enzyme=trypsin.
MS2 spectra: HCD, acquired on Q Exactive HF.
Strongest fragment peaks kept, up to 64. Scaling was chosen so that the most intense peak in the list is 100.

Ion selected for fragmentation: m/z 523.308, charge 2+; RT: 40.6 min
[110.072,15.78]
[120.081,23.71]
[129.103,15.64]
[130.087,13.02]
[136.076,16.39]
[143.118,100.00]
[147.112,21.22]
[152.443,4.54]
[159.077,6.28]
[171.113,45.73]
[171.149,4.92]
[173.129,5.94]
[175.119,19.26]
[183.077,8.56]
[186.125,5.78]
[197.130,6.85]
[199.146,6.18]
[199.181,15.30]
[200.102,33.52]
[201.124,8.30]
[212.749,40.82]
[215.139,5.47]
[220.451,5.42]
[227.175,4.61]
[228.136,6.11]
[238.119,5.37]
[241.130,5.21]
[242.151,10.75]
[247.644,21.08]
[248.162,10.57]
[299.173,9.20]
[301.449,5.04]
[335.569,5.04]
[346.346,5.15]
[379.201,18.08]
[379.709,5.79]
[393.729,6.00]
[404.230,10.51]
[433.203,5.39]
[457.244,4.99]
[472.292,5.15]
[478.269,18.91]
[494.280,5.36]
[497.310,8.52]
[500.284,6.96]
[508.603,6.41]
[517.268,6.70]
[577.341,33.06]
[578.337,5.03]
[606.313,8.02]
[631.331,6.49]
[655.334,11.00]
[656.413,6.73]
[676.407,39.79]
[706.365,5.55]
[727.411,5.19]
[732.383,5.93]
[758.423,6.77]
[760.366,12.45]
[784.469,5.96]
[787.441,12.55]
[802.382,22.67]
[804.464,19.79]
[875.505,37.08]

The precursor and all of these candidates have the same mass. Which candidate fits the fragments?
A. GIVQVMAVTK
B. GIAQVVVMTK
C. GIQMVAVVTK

Selected: B, GIAQVVVMTK.

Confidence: high
Fragment annotation:
143.118 a2
171.113 b2
676.407 y6
875.505 y8
200.102 int(AQ)
577.341 y5
147.112 y1
804.464 y7
478.269 y4
379.201 y3
129.103 y1-H2O
130.087 y1-NH3
787.441 y7-NH3
242.151 b3
248.162 y2
299.173 int(AQV)
199.146 int(VV)
228.136 int(QV)
393.729 y7-H2O++
171.149 int(VV-CO)